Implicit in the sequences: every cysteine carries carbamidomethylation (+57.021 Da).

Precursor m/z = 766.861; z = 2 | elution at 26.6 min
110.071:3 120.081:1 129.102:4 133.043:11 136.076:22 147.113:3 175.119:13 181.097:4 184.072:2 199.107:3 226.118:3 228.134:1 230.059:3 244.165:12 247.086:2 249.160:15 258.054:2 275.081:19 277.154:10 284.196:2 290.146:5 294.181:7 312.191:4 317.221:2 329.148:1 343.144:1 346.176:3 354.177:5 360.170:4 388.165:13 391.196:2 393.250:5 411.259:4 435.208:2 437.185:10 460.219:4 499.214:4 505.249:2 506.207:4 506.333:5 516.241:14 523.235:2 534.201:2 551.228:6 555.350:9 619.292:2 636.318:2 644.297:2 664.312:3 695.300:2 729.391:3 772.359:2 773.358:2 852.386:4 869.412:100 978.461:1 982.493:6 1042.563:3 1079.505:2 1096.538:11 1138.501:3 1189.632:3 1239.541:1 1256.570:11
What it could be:
#1 YLCNIPQQPEDR (secure)
Elemental formula: C65H101N19O22S
Monoisotopic mass: 1531.7089 Da
Intensity explained: 73%
From protein: Long-chain fatty acid transport protein 5 (SLC27A5, Q9Y2P5)
Protein's organism: Homo sapiens
Measured neutral mass: 1531.707 Da
Order not shown by the fragments: Y1-L2, P9-E10
Fragment assignments:
- y1+, 175.12
- y2+, 290.15
- y4+, 516.24
- y5+, 644.30
- y6+, 772.36
- y7+, 869.41
- y7++, 435.21
- y8+, 982.49
- y9+, 1096.54
- y10+, 1256.57
- b2+, 277.15
- b3+, 437.19
- b4+, 551.23
- b5+, 664.31
- y4-NH3+, 499.21
- y7-NH3+, 852.39
- y9-NH3+, 1079.51
- y10-NH3+, 1239.54
- b4-NH3+, 534.20
- a2+, 249.16
- a4+, 523.24
- a5+, 636.32
- internal PQ, 226.12
- internal NI, 228.13
- internal CN-CO, 247.09
- internal CN, 275.08
- internal PQQ, 354.18
- internal LCN, 388.17
- internal PQQPED, 695.30
- C(cam) immonium, 133.04
- Y immonium, 136.08

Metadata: This one is from Homo sapiens. Sample details: clinical group: histologically normal; time: adult; material: liver; extract: SDS-PAGE gel protein fractionation; method: gel fractionation, LTQ Orbitrap Velos; fraction: 23. Proteins were cut into peptides with trypsin. Which fragmentation method? HCD.